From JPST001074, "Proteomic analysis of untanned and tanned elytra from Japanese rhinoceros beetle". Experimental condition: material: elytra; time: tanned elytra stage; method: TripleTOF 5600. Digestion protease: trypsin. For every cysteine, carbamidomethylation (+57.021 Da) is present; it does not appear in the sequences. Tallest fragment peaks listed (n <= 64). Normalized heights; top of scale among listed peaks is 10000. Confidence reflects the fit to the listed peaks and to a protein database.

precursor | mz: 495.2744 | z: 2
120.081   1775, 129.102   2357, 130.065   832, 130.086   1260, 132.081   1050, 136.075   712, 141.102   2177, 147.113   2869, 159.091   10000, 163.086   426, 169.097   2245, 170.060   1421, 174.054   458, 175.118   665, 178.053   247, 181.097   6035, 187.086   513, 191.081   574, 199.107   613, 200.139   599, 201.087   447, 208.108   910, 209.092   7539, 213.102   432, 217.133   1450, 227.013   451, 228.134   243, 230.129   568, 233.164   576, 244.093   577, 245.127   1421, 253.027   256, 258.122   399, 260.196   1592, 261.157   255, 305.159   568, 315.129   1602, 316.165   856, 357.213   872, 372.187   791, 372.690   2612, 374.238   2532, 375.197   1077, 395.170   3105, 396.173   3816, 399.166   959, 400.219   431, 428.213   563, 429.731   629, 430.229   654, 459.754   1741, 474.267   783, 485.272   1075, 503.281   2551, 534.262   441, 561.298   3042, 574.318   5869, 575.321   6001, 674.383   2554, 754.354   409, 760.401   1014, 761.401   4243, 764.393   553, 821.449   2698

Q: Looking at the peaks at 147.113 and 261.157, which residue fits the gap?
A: The distance between the peaks is 114.044, which fits the residue mass of asparagine (N), 114.043.

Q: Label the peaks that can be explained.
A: y1+ +K 147.11, y2+ +N 261.16, y4+ +GG 375.20, y5+ +V 474.27, y6+ +S 561.30, y7+ +L 674.38, y8+ +F 821.45, y9++ +P 459.75, b2+ +AP 169.10, b3+ +F 316.17, y1-H2O+ 129.10, y1-NH3+ 130.09, a2+ 141.10, internal LSVG 357.21, F immonium 120.08

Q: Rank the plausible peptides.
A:
* APFLSVGGNK | confident, 99%

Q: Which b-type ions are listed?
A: b2 and b3.